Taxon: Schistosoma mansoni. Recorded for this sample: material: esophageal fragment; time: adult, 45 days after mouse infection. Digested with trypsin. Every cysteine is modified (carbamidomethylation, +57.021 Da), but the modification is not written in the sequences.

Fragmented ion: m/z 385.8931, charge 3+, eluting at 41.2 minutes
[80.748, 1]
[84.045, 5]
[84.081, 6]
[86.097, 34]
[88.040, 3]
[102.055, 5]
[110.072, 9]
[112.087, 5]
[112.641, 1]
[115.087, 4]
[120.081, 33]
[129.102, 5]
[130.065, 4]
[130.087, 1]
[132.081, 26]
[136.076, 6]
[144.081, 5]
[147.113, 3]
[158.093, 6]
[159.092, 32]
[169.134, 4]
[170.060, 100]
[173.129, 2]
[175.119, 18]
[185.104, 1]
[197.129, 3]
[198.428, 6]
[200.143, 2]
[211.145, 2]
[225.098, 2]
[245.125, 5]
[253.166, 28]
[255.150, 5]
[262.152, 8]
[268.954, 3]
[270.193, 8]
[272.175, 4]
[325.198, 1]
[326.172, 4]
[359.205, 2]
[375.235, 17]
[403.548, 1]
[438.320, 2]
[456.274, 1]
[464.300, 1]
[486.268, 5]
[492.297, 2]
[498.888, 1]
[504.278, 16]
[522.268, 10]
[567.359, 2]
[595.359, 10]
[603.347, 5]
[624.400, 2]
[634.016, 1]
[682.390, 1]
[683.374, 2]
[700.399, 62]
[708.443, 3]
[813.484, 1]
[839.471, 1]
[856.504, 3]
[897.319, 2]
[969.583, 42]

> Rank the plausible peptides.
WLRPVELSR
Probability correct: 99%

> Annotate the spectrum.
immonium E-H2O = 84.045; immonium L/I = 86.097; immonium E = 102.055; immonium R-NH3 = 112.087; y1-NH3+ = 158.093; immonium W = 159.092; int. PV-CO = 169.134; y1+ = 175.119; int. PV = 197.129; y2-NH3+ = 245.125; y2+ = 262.152; int. LR = 270.193; a2+ = 272.175; int. PVE = 326.172; y3+ = 375.235; b3+ = 456.274; y4-H2O+ = 486.268; y4+ = 504.278; y5+ = 603.347; y6-H2O+ = 682.390; y6-NH3+ = 683.374; y6+ = 700.399; y7-NH3+ = 839.471; y7+ = 856.504; y8+ = 969.583

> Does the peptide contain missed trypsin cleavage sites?
No.

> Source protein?
Family C2 unassigned peptidase (C02 family) (A0A3Q0KBN6), residues 67 to 75.

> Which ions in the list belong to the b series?
b3.